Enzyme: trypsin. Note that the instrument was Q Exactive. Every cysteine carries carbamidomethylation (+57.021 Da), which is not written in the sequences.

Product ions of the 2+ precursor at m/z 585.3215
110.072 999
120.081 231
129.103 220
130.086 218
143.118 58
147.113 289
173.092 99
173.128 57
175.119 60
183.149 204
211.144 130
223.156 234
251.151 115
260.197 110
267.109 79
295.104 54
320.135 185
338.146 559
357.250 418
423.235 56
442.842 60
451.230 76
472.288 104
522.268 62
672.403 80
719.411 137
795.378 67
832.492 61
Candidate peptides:
  AEHIAGSFPLK	almost certain, 99%
PTMs: none
Molecular formula: C54H84N14O15
Theoretical neutral mass: 1168.6241 Da
Share of listed intensity explained: 91%
Cleavages seen: 6 of 10
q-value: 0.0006
Neutral mass: 1168.628 Da
Order not shown by the fragments: A1-H3, G6-F8
Peaks accounted for: 147.11 is y1 | 260.20 is y2 | 357.25 is y3 | 719.41 is y7 | 832.49 is y8 | 338.15 is b3 | 451.23 is b4 | 522.27 is b5 | 129.10 is y1-H2O | 130.09 is y1-NH3 | 320.14 is b3-H2O | 795.38 is b8-H2O | 173.09 is a2 | 423.24 is a4 | 183.15 is internal PL-CO | 211.14 is internal PL | 223.16 is internal HI-CO | 251.15 is internal HI | 267.11 is internal EH | 110.07 is imm. H | 120.08 is imm. F